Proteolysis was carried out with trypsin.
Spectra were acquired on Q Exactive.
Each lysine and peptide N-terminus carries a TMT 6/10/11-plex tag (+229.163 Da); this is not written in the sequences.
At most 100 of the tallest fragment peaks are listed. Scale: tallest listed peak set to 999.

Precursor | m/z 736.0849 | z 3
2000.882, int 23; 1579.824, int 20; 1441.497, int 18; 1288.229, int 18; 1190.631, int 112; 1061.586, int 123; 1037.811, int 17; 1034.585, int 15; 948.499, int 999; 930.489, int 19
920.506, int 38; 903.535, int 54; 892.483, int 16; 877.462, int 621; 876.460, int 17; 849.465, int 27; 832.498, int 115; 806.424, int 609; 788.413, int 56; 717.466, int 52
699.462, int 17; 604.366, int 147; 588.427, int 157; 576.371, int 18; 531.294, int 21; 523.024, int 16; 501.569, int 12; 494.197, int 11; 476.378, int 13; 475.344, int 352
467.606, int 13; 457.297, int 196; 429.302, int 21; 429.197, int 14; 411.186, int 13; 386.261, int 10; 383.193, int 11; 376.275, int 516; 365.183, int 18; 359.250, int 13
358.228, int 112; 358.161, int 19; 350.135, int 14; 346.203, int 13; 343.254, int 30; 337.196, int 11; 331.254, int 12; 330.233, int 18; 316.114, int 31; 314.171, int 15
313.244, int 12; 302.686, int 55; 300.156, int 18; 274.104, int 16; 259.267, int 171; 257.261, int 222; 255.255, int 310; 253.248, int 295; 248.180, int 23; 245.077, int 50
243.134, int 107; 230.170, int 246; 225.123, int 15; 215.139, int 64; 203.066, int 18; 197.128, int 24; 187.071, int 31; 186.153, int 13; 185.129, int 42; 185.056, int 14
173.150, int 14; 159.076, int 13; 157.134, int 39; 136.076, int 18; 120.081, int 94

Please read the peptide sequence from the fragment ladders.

With m/z 736.0849 and charge 3+, the precursor has a neutral mass of 2205.233 Da.

The y ions, taken from the C-terminus, build up from water plus a proton (19.018):
y1 376.275: +357.257 = K(+229.16)
y2 475.344: +99.069 = V
y3 588.427: +113.083 = L/I
y4 717.466: +129.039 = E
y5 832.498: +115.032 = D
y6 903.535: +71.037 = A
MH+ - last y ion: 1302.71 = residues left unassigned

The b series is read from the N-terminus and starts from a proton (1.007):
b1 358.228: +357.221 = Q with the terminal +229.16
b2 457.297: +99.069 = V
b3 604.366: +147.069 = F
b5 806.424: +202.058 = a gap that could be A + M, or C + V, or D + S
b6 877.462: +71.038 = A
b7 948.499: +71.037 = A
b8 1061.586: +113.087 = L/I
b9 1190.631: +129.045 = E

b 1190.631 plus y 903.535 differs from the neutral mass plus two protons by 113.08 = L/I

These steps get as far as QVF(202.058 Da)AALELADELVK, leaving the gaps open. Any L could be I.

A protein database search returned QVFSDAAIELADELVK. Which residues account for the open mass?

202.058 Da is SD, whose residues add up to 202.059.
Peptide mass: 2205.230 Da (calculated).

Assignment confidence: secure
Ion assignments:
imm. F 120.081
int. AI-28 157.134
int. DA-28 159.076
int. SD-18 185.056
int. AI 185.129
int. DA 187.071
int. SD 203.066
int. IE-28 215.139
int. IE-18 225.123
whole tag 230.170
int. IE 243.134
int. DE 245.077
int. SDA 274.104
int. LAD 300.156
int. AIE 314.171
int. ADE 316.114
a1 330.233
int. FSD 350.135
int. DEL 358.161
b1 358.228
y1-17 359.250
y1 376.275
int. ELAD 429.197
a2 429.302
b2 457.297
y2 475.344
a3 576.371
y3 588.427
b3 604.366
y4-18 699.462
y4 717.466
b5-18 788.413
b5 806.424
y5 832.498
a6 849.465
b6 877.462
y6 903.535
a7 920.506
b7-18 930.489
b7 948.499
b8 1061.586
b9 1190.631